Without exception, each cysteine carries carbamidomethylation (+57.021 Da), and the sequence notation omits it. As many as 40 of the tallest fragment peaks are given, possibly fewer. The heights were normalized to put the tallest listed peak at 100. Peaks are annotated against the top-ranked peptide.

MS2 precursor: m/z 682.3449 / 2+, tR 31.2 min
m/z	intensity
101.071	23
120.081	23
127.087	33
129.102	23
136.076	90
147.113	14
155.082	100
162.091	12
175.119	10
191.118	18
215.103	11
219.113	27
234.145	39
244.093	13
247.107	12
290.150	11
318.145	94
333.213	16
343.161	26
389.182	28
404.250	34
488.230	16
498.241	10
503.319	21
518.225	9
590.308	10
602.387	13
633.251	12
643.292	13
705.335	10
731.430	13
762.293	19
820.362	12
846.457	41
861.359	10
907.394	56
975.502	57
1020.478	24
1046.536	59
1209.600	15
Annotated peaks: 147.113 y1+, 234.145 y2+, 333.213 y3+, 404.250 y4+, 503.319 y5+, 602.387 y6+, 731.430 y7+, 846.457 y8+, 975.502 y9+, 1046.536 y10+, 1209.600 y11+, 155.082 b2+, 318.145 b3+, 389.182 b4+, 518.225 b5+, 633.251 b6+, 762.293 b7+, 861.359 b8+, 129.102 y1-H2O+, 127.087 a2+, 290.150 a3+, 136.076 imm. Y
Possible identities:
* [Delta:H(2)C(2)]-AGYAEDEVVAVSK (high)
Theoretical neutral mass: 1362.6667 Da
Error: +6.3 ppm
Precursor neutral mass: 1362.675 Da
Order not shown by the fragments: A1-G2

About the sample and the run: Proteins were digested with trypsin. Instrument: Orbitrap Exploris 480 (fragmentation by HCD).